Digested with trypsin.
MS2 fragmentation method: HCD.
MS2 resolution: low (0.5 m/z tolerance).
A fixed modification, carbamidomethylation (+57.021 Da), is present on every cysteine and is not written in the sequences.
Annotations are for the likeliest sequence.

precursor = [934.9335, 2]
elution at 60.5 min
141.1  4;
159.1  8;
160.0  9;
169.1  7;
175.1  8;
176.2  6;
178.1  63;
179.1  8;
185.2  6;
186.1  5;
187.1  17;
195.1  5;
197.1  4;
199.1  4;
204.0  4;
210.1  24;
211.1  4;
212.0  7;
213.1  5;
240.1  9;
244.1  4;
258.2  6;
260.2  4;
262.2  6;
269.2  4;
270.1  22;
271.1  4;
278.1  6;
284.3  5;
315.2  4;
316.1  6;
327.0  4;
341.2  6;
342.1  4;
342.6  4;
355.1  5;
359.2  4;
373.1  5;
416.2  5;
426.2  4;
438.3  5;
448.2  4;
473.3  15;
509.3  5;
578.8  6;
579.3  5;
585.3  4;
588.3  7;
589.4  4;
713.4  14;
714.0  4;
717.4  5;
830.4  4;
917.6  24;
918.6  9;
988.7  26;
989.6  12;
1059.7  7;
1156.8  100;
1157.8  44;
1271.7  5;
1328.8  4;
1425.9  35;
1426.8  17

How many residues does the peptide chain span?
Number of residues: 19.

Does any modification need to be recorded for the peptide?
Negative.

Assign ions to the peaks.
a2 = 159.1 | b2-18 = 169.1 | y1 = 175.1 | b2 = 187.1 | b3 = 316.1 | b4-18 = 355.1 | y3 = 359.2 | b4 = 373.1 | a5 = 416.2 | b5-18 = 426.2 | y4 = 473.3 | y5 = 588.3 | b8 = 713.4 | y6 = 717.4 | y7 = 830.4 | y8 = 917.6 | y8 M+1 = 918.6 | y9 = 988.7 | y9 M+1 = 989.6 | y10 = 1059.7 | y11 = 1156.8 | y11 M+1 = 1157.8 | y12 = 1271.7 | y13 = 1328.8 | y14 = 1425.9 | y14 M+1 = 1426.8

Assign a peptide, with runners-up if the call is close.
GEEGAPGDPAASLEDNLAR [0.99]

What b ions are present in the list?
b2, b3, b4 and b8.